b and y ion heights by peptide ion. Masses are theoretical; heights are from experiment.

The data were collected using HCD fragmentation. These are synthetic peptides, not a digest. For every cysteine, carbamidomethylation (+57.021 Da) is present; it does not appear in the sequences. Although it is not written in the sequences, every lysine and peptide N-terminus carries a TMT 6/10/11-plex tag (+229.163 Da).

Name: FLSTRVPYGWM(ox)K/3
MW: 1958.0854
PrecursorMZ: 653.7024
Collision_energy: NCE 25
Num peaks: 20
355.199 18 y3++
376.276 61 y1
377.239 79 b1
417.755 100 b5++
467.290 54 b6++
490.323 50 b2
513.768 89 y6++
523.311 25 y2
577.355 21 b3
597.348 25 b8++
625.858 25 b9++
709.390 18 y3
718.898 18 b10++
735.392 29 y10++
766.412 54 y4
791.934 89 y11++
792.416 86 b11++
929.475 18 y5
1026.528 64 y6
1125.596 18 y7

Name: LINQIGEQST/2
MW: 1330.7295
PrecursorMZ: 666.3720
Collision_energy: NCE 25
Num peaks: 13
120.066 6 y1
207.098 21 y2
335.156 16 y3
343.254 5 b1
456.338 15 b2
521.220 7 y5
570.381 9 b3
634.304 4 y6
698.440 78 b4
811.524 100 b5
868.545 34 b6
997.588 55 b7
1125.646 32 b8

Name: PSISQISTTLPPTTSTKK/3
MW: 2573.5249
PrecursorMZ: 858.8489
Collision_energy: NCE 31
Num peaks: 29
376.276 6 y1
414.255 2 b2
461.310 1 y4++
511.834 2 y5++
527.339 5 b3
610.884 4 y7++
614.371 3 b4
659.411 100 y8++
715.953 6 y9++
742.430 13 b5
766.477 2 y10++
817.000 1 y11++
834.581 1 y3
855.514 11 b6
860.516 4 y12++
917.059 2 y13++
921.613 3 y4
942.546 6 b7
981.088 1 y14++
1022.661 2 y5
1024.604 3 y15++
1043.593 4 b8
1100.135 1 b17++
1123.709 3 y6
1144.641 13 b9
1220.761 15 y7
1257.725 20 b10
1317.814 49 y8
1430.898 2 y9

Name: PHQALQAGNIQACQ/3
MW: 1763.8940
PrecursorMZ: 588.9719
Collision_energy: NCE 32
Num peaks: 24
147.076 33 y1
296.674 5 b3++
307.107 34 y2
332.192 11 b4++
378.144 5 y3
388.734 9 b5++
452.764 34 b6++
464.282 5 b2
488.282 25 b7++
506.203 2 y4
516.793 19 b8++
573.815 100 b9++
592.340 4 b3
619.287 2 y5
630.357 50 b10++
663.378 8 b4
694.386 15 b11++
729.904 12 b12++
776.462 13 b5
904.520 8 b6
975.557 3 b7
1032.579 5 b8
1146.622 5 b9
1259.706 4 b10

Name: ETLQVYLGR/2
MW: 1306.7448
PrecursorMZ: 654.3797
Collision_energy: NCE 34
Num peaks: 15
175.119 46 y1
232.140 12 y2
345.224 9 y3
359.213 32 b1
460.260 30 b2
508.288 13 y4
573.345 35 b3
607.356 11 y5
701.403 100 b4
735.415 14 y6
800.472 70 b5
848.499 14 y7
949.547 40 y8
963.535 31 b6
1076.619 7 b7

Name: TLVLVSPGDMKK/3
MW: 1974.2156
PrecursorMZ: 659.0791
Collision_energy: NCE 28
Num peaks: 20
331.218 14 b1
367.270 3 y2++
376.276 8 y1
432.791 100 y3++
444.302 16 b2
490.304 3 y4++
543.370 21 b3
567.341 42 y6++
610.857 35 y7++
656.454 20 b4
660.391 31 y8++
716.934 30 y9++
755.523 18 b5
766.468 20 y10++
800.481 3 b11++
823.010 15 y11++
842.555 12 b6
1111.656 13 b9
1133.675 5 y6
1220.707 3 y7

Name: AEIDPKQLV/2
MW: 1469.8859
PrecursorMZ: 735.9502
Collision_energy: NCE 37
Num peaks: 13
231.170 4 y2
301.207 16 b1
430.250 30 b2
543.334 12 b3
556.839 10 b6++
620.869 23 b7++
658.361 100 b4
677.411 12 b8++
716.487 4 y4
813.540 67 y5
928.567 4 y6
1041.651 2 y7
1170.693 2 y8

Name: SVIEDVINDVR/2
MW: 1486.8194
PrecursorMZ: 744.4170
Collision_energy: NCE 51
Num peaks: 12
175.119 76 y1
274.187 100 y2
317.202 56 b1
389.214 2 y3
416.271 36 b2
529.355 17 b3
616.341 1 y5
658.397 12 b4
715.410 5 y6
773.424 52 b5
830.437 1 y7
872.493 3 b6

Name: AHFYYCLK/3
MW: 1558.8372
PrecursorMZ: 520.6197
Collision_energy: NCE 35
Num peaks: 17
219.637 13 b2++
293.171 43 b3++
301.207 12 b1
325.199 4 y3++
374.703 32 b4++
376.276 61 y1
406.731 2 y4++
438.266 100 b2
456.234 8 b5++
489.360 57 y2
536.250 2 b6++
585.335 55 b3
649.390 60 y3
748.398 20 b4
812.454 31 y4
911.461 6 b5
975.517 4 y5

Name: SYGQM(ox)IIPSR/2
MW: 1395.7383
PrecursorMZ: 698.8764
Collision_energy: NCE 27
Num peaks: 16
175.119 47 y1
262.151 4 y2
317.202 43 b1
359.204 100 y3
472.288 18 y4
480.266 20 b2
537.287 7 b3
585.372 10 y5
665.346 14 b4
732.407 2 y6
812.381 10 b5
917.487 5 y8
925.465 13 b6
1038.549 31 b7
1080.551 7 y9
1222.634 4 b9

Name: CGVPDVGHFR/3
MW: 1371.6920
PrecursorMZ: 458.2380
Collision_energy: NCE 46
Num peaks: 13
175.119 32 y1
230.127 9 y3++
258.638 4 y4++
322.187 21 y2
390.201 80 b1
447.222 100 b2
459.246 7 y3
516.268 25 y4
546.291 26 b3
615.336 21 y5
730.363 10 y6
758.370 8 b5
827.416 3 y7

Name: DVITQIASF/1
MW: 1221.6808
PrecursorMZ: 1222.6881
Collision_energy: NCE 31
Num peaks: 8
345.197 22 b1
444.266 47 b2
557.350 55 b3
658.397 40 b4
786.456 100 b5
899.540 69 b6
970.577 41 b7
1057.609 17 b8

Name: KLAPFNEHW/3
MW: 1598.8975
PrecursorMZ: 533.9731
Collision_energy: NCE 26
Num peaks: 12
205.097 3 y1
342.156 9 y2
350.760 2 b2++
386.278 10 b3++
508.339 7 b5++
565.360 21 b6++
629.882 100 b7++
698.411 14 b8++
771.549 2 b3
829.363 4 y6
900.400 1 y7
1258.756 2 b7

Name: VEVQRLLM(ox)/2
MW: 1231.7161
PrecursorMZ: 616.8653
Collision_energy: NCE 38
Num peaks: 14
166.053 34 y1
279.137 21 y2
329.239 40 b1
392.221 4 y3
421.258 100 b5++
458.281 57 b2
477.800 44 b6++
534.342 72 b7++
557.350 64 b3
676.381 3 y5
685.408 27 b4
775.449 6 y6
841.509 17 b5
904.492 12 y7